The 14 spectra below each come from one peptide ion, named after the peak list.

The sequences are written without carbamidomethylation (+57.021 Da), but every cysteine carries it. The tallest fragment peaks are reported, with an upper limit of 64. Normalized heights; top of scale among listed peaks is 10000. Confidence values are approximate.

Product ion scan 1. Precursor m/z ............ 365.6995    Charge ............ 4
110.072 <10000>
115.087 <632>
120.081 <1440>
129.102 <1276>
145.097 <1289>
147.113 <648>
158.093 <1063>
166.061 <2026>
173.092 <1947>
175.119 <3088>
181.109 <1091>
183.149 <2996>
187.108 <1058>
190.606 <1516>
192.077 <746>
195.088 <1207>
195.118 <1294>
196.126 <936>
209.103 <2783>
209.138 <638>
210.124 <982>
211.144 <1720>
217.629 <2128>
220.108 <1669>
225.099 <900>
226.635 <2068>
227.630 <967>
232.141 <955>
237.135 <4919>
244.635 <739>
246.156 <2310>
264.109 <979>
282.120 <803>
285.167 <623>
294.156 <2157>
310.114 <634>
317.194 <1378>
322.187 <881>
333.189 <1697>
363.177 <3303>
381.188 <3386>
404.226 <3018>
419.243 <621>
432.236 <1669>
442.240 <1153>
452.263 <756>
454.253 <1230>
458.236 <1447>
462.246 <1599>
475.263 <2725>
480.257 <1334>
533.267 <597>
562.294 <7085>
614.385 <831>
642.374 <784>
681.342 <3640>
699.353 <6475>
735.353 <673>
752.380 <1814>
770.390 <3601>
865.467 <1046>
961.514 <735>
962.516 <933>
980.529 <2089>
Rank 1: VHGSVPLAHSAATGR
Estimated probability: 0.99
Also possible: n/a
Annotated peaks: 110.072 is immonium H; 562.294 is y6; 699.353 is y7; 237.135 is b2; 681.342 is y7-H2O; 770.390 is y8; 381.188 is b4; 363.177 is b4-H2O; 175.119 is y1; 404.226 is y4; 183.149 is PL-CO internal; 209.103 is AH internal; 475.263 is y5; 294.156 is b3; 980.529 is y10; 173.092 is AT internal; 752.380 is y8-H2O; 211.144 is PL internal; 333.189 is y3; 462.246 is b5-H2O; 458.236 is y5-NH3; 480.257 is b5; 145.097 is AT-CO internal; 195.088 is HG internal; 442.240 is y9 2+; 181.109 is AH-CO internal; 158.093 is y1-NH3; 187.108 is SV internal; 865.467 is y9-H2O; 264.109 is HGS-H2O internal; 232.141 is y2; 962.516 is y10-H2O; 225.099 is HS internal; 322.187 is LAH internal; 282.120 is HGS internal; 452.263 is a5; 209.138 is a2; 419.243 is PLAH internal

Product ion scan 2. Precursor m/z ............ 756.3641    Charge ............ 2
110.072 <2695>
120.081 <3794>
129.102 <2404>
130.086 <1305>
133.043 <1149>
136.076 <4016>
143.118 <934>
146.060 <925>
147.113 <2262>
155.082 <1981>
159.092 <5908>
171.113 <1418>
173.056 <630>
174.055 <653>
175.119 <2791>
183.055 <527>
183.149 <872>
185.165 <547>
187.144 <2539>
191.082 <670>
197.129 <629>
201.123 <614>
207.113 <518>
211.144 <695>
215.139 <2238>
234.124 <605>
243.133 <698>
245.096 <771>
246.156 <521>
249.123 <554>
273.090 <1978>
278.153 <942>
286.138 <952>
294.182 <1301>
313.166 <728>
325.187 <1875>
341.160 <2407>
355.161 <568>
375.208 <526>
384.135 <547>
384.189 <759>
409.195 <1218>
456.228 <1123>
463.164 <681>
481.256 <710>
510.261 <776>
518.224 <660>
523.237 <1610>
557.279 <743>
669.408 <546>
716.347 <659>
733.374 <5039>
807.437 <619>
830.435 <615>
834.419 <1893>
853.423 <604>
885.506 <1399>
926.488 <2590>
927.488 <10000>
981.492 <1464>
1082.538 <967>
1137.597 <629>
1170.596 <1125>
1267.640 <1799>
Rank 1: LGDGSTFTPINMMK
Estimated probability: 0.99
Also possible: n/a
Annotated peaks: 733.374 is y6; 120.081 is immonium F; 129.102 is y1-H2O; 147.113 is y1; 834.419 is y7; 325.187 is PIN internal; 523.237 is y4; 981.492 is y8; 171.113 is b2; 130.086 is y1-NH3; 409.195 is y3; 456.228 is PINM internal; 1082.538 is y9; 286.138 is b3; 278.153 is y2; 143.118 is a2; 716.347 is y6-NH3

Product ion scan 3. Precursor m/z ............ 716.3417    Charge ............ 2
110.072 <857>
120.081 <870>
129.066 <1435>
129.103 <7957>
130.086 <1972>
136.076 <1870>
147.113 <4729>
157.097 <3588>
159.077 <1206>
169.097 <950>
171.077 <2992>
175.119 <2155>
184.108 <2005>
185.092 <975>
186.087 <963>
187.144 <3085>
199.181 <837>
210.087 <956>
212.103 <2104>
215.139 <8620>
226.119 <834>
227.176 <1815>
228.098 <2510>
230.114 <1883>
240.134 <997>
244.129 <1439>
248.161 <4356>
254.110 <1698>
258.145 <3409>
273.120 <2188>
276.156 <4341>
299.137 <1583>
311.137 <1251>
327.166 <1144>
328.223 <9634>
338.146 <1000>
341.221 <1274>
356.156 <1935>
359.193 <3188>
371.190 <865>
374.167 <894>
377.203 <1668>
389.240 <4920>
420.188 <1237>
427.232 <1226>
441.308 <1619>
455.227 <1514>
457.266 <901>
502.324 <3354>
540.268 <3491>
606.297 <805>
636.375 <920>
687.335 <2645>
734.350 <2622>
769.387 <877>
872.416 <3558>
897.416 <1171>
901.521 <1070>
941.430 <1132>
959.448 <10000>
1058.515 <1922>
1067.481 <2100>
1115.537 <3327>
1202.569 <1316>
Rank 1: AGTSGVSGQFYETK
Estimated probability: 0.99
Also possible: n/a
Annotated peaks: 959.448 is y8; 129.103 is y1-H2O; 147.113 is y1; 248.161 is y2; 872.416 is y7; 540.268 is y4; 1115.537 is y10; 359.193 is y3-H2O; 687.335 is y5; 273.120 is SGQ internal; 212.103 is b3-H2O; 130.086 is y1-NH3; 356.156 is b5-H2O; 1058.515 is y9; 230.114 is b3; 136.076 is immonium Y; 377.203 is y3; 299.137 is b4-H2O; 455.227 is b6-H2O; 244.129 is SGV internal; 129.066 is b2; 1202.569 is y11; 420.188 is SGQF internal; 941.430 is y8-H2O; 374.167 is b5; 120.081 is immonium F; 226.119 is SGV-H2O internal

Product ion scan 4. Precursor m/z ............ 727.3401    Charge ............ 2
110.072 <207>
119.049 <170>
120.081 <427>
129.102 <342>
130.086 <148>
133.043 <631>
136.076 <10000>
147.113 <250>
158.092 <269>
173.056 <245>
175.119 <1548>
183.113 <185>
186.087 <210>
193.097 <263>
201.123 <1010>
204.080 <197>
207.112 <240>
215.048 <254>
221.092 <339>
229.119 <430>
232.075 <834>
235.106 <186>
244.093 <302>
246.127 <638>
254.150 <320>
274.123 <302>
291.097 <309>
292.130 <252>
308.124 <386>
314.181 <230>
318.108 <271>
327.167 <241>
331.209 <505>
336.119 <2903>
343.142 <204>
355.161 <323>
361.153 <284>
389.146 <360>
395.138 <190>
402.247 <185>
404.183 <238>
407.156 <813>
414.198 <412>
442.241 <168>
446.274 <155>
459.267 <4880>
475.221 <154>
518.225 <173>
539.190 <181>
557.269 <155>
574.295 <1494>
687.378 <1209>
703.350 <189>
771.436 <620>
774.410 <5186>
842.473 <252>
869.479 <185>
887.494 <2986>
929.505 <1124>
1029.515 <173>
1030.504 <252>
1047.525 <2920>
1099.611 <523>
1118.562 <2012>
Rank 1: DGYACLSIDGAGVR
Estimated probability: 0.99
Also possible: n/a
Annotated peaks: 136.076 is immonium Y; 774.410 is y8; 459.267 is y5; 887.494 is y9; 1047.525 is y10; 336.119 is b3; 1118.562 is y11; 175.119 is y1; 574.295 is y6; 687.378 is y7; 201.123 is LS internal; 232.075 is AC internal; 407.156 is b4; 246.127 is CL-CO internal; 133.043 is immonium C(cam); 331.209 is y3; 229.119 is ID internal; 308.124 is a3; 389.146 is b4-H2O; 221.092 is GY internal; 274.123 is CL internal; 244.093 is DGA internal; 361.153 is CLS internal; 318.108 is b3-H2O; 158.092 is y1-NH3; 193.097 is GY-CO internal; 1030.504 is y10-NH3; 292.130 is GYA internal; 173.056 is b2; 207.112 is YA-CO internal; 314.181 is y3-NH3; 186.087 is GAG internal; 343.142 is CLS-H2O internal; 204.080 is AC-CO internal; 395.138 is YAC internal; 235.106 is YA internal; 869.479 is y9-H2O; 183.113 is LS-H2O internal; 402.247 is y4; 1029.515 is y10-H2O; 442.241 is y5-NH3; 557.269 is y6-NH3

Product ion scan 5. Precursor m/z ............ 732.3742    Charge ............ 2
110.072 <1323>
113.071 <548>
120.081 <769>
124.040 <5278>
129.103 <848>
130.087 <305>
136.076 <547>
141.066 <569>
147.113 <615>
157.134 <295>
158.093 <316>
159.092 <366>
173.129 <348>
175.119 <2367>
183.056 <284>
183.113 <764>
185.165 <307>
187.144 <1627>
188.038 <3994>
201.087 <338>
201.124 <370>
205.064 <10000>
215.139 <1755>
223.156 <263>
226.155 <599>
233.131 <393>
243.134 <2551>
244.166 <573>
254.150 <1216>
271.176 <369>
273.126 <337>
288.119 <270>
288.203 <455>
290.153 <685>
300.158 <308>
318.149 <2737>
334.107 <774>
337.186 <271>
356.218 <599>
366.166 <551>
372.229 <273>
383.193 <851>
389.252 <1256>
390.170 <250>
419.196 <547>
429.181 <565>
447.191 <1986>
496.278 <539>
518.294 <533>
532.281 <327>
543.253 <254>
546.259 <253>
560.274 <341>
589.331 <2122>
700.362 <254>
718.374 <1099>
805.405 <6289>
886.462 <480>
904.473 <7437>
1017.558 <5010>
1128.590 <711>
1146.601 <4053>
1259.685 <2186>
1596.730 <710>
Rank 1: GM[Oxidation]IEIVSEAETLR
Estimated probability: 0.99
Also possible: n/a
Annotated peaks: 205.064 is b2; 904.473 is y8; 805.405 is y7; 1017.558 is y9; 1146.601 is y10; 318.149 is b3; 243.134 is IE internal; 175.119 is y1; 1259.685 is y11; 589.331 is y5; 447.191 is b4; 215.139 is TL internal; 187.144 is TL-CO internal; 389.252 is y3; 254.150 is b3-CH4SO; 718.374 is y6; 383.193 is b4-CH4SO; 1128.590 is y10-H2O; 290.153 is a3; 356.218 is IEI internal; 141.066 is b2-CH4SO; 429.181 is b4-H2O; 419.196 is a4; 496.278 is b5-CH4SO; 518.294 is y4; 886.462 is y8-H2O; 288.203 is y2; 271.176 is y2-NH3; 560.274 is b5; 201.087 is EA internal; 532.281 is a5; 158.093 is y1-NH3; 372.229 is y3-NH3; 288.119 is SEA internal; 700.362 is y6-H2O; 390.170 is M[Oxidation]IE internal

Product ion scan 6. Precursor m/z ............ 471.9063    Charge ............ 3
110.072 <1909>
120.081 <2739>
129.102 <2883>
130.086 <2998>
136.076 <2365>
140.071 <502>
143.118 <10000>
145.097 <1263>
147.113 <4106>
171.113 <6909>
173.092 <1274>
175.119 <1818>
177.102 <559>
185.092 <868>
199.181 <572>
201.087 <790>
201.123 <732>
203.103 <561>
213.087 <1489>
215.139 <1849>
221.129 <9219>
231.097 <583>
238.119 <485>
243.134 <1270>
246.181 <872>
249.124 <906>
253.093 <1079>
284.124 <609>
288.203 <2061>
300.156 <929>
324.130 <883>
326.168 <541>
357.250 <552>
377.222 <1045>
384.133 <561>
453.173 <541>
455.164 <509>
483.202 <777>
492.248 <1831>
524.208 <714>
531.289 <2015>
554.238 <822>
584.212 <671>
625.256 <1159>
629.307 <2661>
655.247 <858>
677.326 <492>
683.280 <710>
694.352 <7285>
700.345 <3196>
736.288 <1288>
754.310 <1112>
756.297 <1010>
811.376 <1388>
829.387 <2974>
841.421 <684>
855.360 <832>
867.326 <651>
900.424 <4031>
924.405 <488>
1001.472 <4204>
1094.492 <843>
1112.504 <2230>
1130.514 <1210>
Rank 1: IGLETAEAHDMVK
Estimated probability: 0.99
Also possible: n/a
Annotated peaks: 143.118 is a2; 171.113 is b2; 1001.472 is y9; 147.113 is y1; 900.424 is y8; 700.345 is y6; 130.086 is y1-NH3; 829.387 is y7; 129.102 is y1-H2O; 629.307 is y5; 1112.504 is y10-H2O; 110.072 is immonium H; 215.139 is LE-CO internal; 492.248 is y4; 213.087 is ET-H2O internal; 811.376 is y7-H2O; 173.092 is TA internal; 243.134 is LE internal; 145.097 is TA-CO internal; 1130.514 is y10; 253.093 is HD internal; 377.222 is y3; 300.156 is GLE internal; 324.130 is AHD internal; 246.181 is y2; 201.087 is AE internal; 483.202 is HDMV internal; 231.097 is ET internal; 384.133 is HDM internal; 203.103 is ET-CO internal; 453.173 is EAHD internal

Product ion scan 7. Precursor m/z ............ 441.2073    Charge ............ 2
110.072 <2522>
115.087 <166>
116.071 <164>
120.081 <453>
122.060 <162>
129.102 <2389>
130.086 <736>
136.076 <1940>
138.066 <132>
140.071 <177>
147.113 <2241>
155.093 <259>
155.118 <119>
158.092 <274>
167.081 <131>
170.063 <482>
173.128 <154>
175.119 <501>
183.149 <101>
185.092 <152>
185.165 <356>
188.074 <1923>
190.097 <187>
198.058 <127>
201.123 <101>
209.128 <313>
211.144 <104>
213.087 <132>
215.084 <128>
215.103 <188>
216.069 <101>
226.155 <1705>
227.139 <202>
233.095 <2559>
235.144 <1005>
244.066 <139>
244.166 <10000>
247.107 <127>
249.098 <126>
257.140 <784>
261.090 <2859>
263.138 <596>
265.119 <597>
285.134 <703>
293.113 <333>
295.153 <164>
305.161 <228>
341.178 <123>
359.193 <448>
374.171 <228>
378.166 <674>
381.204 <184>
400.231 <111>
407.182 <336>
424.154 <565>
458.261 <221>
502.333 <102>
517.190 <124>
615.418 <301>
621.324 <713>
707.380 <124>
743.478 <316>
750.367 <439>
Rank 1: MEYVDPK
Estimated probability: 0.99
Also possible: n/a
Annotated peaks: 244.166 is y2; 261.090 is b2; 233.095 is a2; 129.102 is y1-H2O; 147.113 is y1; 136.076 is immonium Y; 226.155 is y2-H2O; 235.144 is YV-CO internal; 130.086 is y1-NH3; 621.324 is y5; 378.166 is YVD internal; 265.119 is EY-CO internal; 263.138 is YV internal; 424.154 is b3; 359.193 is y3; 750.367 is y6; 293.113 is EY internal; 458.261 is y4; 227.139 is y2-NH3; 215.103 is VD internal; 185.092 is DP-CO internal; 213.087 is DP internal; 341.178 is y3-H2O

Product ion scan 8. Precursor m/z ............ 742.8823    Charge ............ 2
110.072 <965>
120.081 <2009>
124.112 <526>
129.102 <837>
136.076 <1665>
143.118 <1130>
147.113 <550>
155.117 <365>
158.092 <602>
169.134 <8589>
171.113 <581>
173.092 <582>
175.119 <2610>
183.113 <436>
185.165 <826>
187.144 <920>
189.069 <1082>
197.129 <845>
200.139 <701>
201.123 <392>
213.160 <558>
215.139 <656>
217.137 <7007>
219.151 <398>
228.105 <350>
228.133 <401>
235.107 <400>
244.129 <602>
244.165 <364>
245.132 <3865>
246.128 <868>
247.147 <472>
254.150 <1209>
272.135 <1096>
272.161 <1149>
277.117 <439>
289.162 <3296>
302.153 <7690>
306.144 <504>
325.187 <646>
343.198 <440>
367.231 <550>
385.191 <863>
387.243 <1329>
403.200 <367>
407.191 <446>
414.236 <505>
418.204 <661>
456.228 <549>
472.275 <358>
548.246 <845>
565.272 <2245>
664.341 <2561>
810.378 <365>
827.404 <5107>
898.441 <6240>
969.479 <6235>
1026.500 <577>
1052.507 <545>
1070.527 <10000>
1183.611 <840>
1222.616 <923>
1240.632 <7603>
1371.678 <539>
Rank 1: LMGLTAAYVFENR
Estimated probability: 0.99
Also possible: n/a
Annotated peaks: 1070.527 is y9; 302.153 is b3; 1240.632 is y11; 217.137 is a2; 898.441 is y7; 969.479 is y8; 827.404 is y6; 245.132 is b2; 289.162 is y2; 175.119 is y1; 664.341 is y5; 565.272 is y4; 120.081 is immonium F; 136.076 is immonium Y; 254.150 is GLT-H2O internal; 272.161 is GLT internal; 143.118 is GL-CO internal; 272.135 is y2-NH3; 189.069 is MG internal; 1222.616 is y11-H2O; 187.144 is LT-CO internal; 197.129 is LT-H2O internal; 548.246 is y4-NH3; 1183.611 is y10; 418.204 is y3; 215.139 is LT internal; 244.129 is TAA internal; 158.092 is y1-NH3; 173.092 is TA internal; 171.113 is GL internal; 1052.507 is y9-H2O; 1371.678 is y12; 306.144 is AAY internal; 407.191 is TAAY internal; 343.198 is GLTA internal; 277.117 is FE internal; 235.107 is AY internal; 403.200 is MGLT internal; 810.378 is y6-NH3

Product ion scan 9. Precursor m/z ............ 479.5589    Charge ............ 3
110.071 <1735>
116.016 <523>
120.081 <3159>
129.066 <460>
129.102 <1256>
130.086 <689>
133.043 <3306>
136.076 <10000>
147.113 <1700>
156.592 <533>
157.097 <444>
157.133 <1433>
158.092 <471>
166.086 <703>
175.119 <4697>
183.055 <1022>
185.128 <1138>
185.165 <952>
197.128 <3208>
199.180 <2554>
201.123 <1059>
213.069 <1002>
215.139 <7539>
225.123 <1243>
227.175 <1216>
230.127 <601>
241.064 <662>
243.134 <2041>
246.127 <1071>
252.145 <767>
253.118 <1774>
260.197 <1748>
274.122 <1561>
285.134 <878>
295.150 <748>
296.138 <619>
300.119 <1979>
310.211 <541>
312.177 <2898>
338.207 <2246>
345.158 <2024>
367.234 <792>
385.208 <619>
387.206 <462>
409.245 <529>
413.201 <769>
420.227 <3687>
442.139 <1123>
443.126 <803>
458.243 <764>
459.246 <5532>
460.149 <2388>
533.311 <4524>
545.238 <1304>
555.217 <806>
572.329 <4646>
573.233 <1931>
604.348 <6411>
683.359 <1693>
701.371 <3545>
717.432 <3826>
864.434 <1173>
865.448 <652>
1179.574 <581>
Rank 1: CPSDLYELFHR
Estimated probability: 0.99
Also possible: n/a
Annotated peaks: 136.076 is immonium Y; 215.139 is EL-CO internal; 459.246 is y3; 175.119 is y1; 572.329 is y4; 701.371 is y5; 133.043 is a1; 120.081 is immonium F; 312.177 is y2; 460.149 is b4; 243.134 is EL internal; 300.119 is PSD internal; 573.233 is b5; 110.071 is immonium H; 683.359 is y5-H2O; 545.238 is a5; 225.123 is EL-H2O internal; 864.434 is y6; 442.139 is b4-H2O; 285.134 is FH internal; 555.217 is b5-H2O; 413.201 is PSDL internal; 295.150 is y2-NH3; 230.127 is y3 2+; 1179.574 is y9; 156.592 is y2 2+; 158.092 is y1-NH3

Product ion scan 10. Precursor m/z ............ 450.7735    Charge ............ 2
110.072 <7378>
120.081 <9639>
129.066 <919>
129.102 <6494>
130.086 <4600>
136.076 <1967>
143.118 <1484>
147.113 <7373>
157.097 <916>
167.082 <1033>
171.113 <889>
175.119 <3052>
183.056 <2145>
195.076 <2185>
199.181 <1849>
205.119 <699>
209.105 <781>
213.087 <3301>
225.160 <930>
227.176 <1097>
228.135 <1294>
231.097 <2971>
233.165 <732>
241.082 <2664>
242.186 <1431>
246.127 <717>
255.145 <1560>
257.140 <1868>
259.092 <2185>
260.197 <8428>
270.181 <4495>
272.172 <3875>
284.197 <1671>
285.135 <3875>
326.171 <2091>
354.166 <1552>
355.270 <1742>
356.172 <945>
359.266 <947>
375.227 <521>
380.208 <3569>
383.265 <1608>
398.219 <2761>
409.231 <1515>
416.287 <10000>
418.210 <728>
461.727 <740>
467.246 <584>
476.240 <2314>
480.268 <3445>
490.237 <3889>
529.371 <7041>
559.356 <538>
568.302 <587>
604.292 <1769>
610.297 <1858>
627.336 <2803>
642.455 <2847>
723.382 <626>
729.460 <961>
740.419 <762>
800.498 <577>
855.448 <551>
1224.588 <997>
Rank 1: EEILGVLK
Estimated probability: 0.99
Also possible: n/a
Annotated peaks: 416.287 is y4; 260.197 is y2; 147.113 is y1; 529.371 is y5; 129.102 is y1-H2O; 130.086 is y1-NH3; 270.181 is LGV internal; 231.097 is a2; 642.455 is y6; 241.082 is b2-H2O; 259.092 is b2; 284.197 is ILG internal; 383.265 is ILGV internal; 354.166 is b3-H2O; 242.186 is y2-H2O; 359.266 is y3; 467.246 is b4-H2O

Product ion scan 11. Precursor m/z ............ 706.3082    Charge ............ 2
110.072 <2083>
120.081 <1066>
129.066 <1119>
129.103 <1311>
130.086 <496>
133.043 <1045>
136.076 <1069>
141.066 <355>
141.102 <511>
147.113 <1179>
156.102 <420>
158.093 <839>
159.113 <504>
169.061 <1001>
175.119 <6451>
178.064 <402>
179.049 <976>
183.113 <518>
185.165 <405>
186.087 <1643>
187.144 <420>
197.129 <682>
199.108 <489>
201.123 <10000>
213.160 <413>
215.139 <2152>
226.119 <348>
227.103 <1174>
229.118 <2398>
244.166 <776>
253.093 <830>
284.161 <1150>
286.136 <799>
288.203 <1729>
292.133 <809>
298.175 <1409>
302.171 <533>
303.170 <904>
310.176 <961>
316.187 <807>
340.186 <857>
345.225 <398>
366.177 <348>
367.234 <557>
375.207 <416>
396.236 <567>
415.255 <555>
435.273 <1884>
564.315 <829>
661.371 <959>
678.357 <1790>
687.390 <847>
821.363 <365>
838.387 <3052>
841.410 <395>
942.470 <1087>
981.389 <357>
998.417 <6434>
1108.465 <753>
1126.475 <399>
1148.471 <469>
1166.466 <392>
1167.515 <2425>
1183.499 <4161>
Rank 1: DIGQCCNEFIR
Estimated probability: 0.99
Also possible: n/a
Annotated peaks: 201.123 is a2; 175.119 is y1; 998.417 is y7; 1183.499 is y9; 838.387 is y6; 229.118 is b2; 435.273 is y3; 678.357 is y5; 288.203 is y2; 186.087 is GQ internal; 120.081 is immonium F; 133.043 is immonium C(cam); 158.093 is y1-NH3; 564.315 is y4; 1108.465 is y8-H2O; 1126.475 is y8; 1166.466 is y9-NH3; 821.363 is y6-NH3; 981.389 is y7-NH3

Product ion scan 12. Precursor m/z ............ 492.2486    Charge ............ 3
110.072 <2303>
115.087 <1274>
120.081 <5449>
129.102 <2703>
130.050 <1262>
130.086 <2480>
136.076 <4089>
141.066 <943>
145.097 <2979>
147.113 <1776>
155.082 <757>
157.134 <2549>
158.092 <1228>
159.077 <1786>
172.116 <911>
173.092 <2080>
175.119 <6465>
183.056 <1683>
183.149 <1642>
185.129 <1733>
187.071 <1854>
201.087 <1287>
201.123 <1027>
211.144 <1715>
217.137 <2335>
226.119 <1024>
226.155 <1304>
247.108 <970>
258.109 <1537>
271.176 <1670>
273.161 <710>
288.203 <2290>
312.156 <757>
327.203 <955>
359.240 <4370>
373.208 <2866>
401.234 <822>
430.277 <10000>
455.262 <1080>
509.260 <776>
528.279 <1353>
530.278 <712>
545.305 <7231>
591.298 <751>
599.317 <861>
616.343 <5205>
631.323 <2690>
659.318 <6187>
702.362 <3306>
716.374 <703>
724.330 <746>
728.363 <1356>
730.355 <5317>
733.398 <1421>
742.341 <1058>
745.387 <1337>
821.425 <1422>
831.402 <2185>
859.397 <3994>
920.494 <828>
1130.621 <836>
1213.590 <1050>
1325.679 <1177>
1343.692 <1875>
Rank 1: MLREEAEADAALR
Estimated probability: 0.99
Also possible: n/a
Annotated peaks: 430.277 is y4; 545.305 is y5; 175.119 is y1; 659.318 is b5; 730.355 is b6; 616.343 is y6; 359.240 is y3; 859.397 is b7; 702.362 is a6; 631.323 is a5; 157.134 is AL-CO internal; 217.137 is a2; 288.203 is y2; 831.402 is a7; 173.092 is EA-CO internal; 1343.692 is y12; 187.071 is AD internal; 159.077 is AD-CO internal; 185.129 is AL internal; 271.176 is y2-NH3; 258.109 is ADA internal; 728.363 is y7-NH3; 528.279 is y5-NH3; 745.387 is y7; 201.087 is EA internal; 158.092 is y1-NH3; 1325.679 is y12-H2O; 1213.590 is y11-NH3; 599.317 is y6-NH3; 401.234 is b3; 530.278 is b4

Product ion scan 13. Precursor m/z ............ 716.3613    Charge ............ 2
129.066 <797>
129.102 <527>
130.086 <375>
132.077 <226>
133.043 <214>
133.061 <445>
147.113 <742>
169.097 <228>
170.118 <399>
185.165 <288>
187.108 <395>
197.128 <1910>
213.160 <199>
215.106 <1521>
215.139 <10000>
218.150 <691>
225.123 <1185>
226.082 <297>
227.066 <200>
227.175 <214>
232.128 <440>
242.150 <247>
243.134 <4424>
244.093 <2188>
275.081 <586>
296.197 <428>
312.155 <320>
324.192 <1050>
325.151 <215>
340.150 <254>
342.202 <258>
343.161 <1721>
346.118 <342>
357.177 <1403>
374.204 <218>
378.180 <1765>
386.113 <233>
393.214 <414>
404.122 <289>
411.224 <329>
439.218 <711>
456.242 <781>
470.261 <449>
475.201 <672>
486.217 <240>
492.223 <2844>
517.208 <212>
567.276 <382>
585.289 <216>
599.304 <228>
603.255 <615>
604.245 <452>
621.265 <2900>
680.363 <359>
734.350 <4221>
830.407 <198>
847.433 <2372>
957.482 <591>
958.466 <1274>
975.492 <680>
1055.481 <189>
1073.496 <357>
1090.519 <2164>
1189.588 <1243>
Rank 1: EIVDQLLENCAK
Estimated probability: 0.99
Also possible: n/a
Annotated peaks: 215.139 is a2; 243.134 is b2; 734.350 is y6; 621.265 is y5; 492.223 is y4; 847.433 is y7; 244.093 is DQ internal; 1090.519 is y9; 378.180 is y3; 343.161 is VDQ internal; 357.177 is DQL internal; 958.466 is y8-NH3; 1189.588 is y10; 225.123 is b2-H2O; 324.192 is b3-H2O; 456.242 is IVDQ internal; 147.113 is y1; 439.218 is b4-H2O; 218.150 is y2; 975.492 is y8; 475.201 is y4-NH3; 603.255 is y5-H2O; 957.482 is y8-H2O; 275.081 is NC internal; 129.102 is y1-H2O; 604.245 is y5-NH3; 470.261 is DQLL internal; 567.276 is b5-H2O; 130.086 is y1-NH3; 680.363 is b6-H2O; 1073.496 is y9-NH3; 346.118 is NCA internal; 404.122 is ENC internal; 185.165 is IV-CO internal; 342.202 is b3; 242.150 is QL internal; 386.113 is ENC-H2O internal; 585.289 is b5; 133.043 is immonium C(cam); 227.175 is LL internal; 517.208 is LENC internal; 213.160 is IV internal; 830.407 is y7-NH3

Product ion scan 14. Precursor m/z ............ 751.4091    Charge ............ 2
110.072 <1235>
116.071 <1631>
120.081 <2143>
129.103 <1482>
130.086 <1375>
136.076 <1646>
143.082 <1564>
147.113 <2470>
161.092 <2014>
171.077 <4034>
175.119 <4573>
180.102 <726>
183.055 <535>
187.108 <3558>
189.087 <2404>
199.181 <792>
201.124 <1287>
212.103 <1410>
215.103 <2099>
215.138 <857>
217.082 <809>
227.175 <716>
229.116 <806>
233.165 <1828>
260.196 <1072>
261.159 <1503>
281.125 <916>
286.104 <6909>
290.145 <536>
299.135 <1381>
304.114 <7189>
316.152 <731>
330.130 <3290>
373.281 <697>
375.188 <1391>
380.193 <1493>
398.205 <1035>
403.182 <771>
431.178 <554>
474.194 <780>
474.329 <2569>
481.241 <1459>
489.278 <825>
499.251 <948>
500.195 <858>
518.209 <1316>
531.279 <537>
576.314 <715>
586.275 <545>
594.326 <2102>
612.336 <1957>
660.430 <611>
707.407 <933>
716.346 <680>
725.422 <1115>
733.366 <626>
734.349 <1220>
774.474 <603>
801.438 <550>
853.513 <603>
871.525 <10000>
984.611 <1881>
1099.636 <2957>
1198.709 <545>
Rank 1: STDVDLPNSVTLIK
Estimated probability: 0.99
Also possible: n/a
Annotated peaks: 871.525 is y8; 304.114 is b3; 286.104 is b3-H2O; 171.077 is b2-H2O; 187.108 is SV internal; 330.130 is DVD internal; 1099.636 is y10; 474.329 is y4; 147.113 is y1; 189.087 is b2; 215.103 is DV internal; 161.092 is a2; 612.336 is PNSVTL internal; 984.611 is y9; 129.103 is y1-H2O; 212.103 is PN internal; 375.188 is a4; 299.135 is PNS internal; 130.086 is y1-NH3; 518.209 is b5; 201.124 is VT internal; 260.196 is y2; 398.205 is PNSV internal; 499.251 is PNSVT internal; 281.125 is PNS-H2O internal; 500.195 is b5-H2O; 215.138 is TL internal; 217.082 is TD internal; 229.116 is DL internal; 199.181 is LI-CO internal; 403.182 is b4; 316.152 is TDV internal; 227.175 is LI internal; 373.281 is y3; 660.430 is y6; 774.474 is y7; 853.513 is y8-H2O; 431.178 is TDVD internal; 1198.709 is y11

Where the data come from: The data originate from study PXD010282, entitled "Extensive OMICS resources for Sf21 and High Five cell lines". Species listed for the study: Spodoptera frugiperda and Trichoplusia ni. Digestion was done with trypsin. Multiply charged fragments may be listed at their singly charged m/z, since the data were charge-deconvoluted.